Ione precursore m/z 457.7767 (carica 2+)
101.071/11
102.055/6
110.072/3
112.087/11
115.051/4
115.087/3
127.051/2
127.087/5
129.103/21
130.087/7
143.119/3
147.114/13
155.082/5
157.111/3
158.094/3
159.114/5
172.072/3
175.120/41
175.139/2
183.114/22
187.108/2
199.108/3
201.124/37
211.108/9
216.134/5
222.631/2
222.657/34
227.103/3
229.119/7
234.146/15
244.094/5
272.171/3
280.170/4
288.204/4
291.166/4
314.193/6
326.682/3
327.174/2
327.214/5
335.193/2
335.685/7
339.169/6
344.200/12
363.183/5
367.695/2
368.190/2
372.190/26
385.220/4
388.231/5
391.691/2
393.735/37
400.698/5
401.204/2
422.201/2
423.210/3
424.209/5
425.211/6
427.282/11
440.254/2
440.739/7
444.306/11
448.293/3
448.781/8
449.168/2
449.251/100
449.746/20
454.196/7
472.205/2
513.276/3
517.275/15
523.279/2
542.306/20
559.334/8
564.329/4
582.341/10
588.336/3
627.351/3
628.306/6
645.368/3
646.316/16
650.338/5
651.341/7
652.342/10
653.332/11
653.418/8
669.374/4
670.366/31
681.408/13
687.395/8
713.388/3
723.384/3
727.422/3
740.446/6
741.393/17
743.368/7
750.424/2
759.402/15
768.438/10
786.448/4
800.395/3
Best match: GIRPGTVSK
How sure: toss-up, 55%
Measured neutral mass: 913.539 Da
Fragment assignments:
112.087  imm(R-17)
129.103  y1-18
130.087  y1-17
143.119  a2
147.114  y1
216.134  y2-18
234.146  y2
327.214  b3
564.329  b6-18
582.341  b6
588.336  y6
681.408  b7
740.446  a8
750.424  b8-18
768.438  b8

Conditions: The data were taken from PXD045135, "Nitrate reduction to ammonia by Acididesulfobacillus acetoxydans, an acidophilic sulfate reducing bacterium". Organism: Acididesulfobacillus acetoxydans. Sample conditions: strain: DSM 29876; material: cells; medium: anoxic basal medium with glycerol and yeast extract; time: mid-exponential phase; treatment: sulfate as electron acceptor (20 mM sulfate). Proteolytic enzyme: trypsin. Instrument and fragmentation method: Orbitrap Exploris 480, HCD.